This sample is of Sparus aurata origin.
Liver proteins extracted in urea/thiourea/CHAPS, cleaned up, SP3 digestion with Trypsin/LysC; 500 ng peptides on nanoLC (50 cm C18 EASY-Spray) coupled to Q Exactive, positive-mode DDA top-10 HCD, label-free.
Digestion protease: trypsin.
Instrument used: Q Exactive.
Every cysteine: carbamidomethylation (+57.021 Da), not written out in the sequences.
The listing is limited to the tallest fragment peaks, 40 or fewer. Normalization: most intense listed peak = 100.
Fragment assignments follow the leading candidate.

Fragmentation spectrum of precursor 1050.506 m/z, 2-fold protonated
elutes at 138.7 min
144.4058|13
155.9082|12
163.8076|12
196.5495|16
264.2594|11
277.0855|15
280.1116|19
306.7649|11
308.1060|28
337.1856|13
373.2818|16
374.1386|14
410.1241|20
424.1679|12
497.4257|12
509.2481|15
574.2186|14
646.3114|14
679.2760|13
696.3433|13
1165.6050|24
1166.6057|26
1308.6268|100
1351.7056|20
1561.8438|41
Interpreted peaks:
373.2818 → y3 +IIK
1165.6050 → y10
1351.7056 → y12 +SV
1561.8438 → y14 +PL
410.1241 → b3 +MMM[Oxidation]
374.1386 → M[Oxidation]EP internal
1166.6057 → y10 iso1
Proposed sequence: MMM[Oxidation]EPLSVNDSEVFTIIK
P(correct): 0.35
Alternatives: M[Oxidation]MMEPLSVNDSEVFTIIK (prob. 0.30); MM[Oxidation]MEPLSVNDSEVFTIIK (prob. 0.25)
From protein: Serine hydroxymethyltransferase (SHMT1, A0A671WIA5)
Position in protein: 23-40
Species: Sparus aurata
Measured neutral mass: 2098.997 Da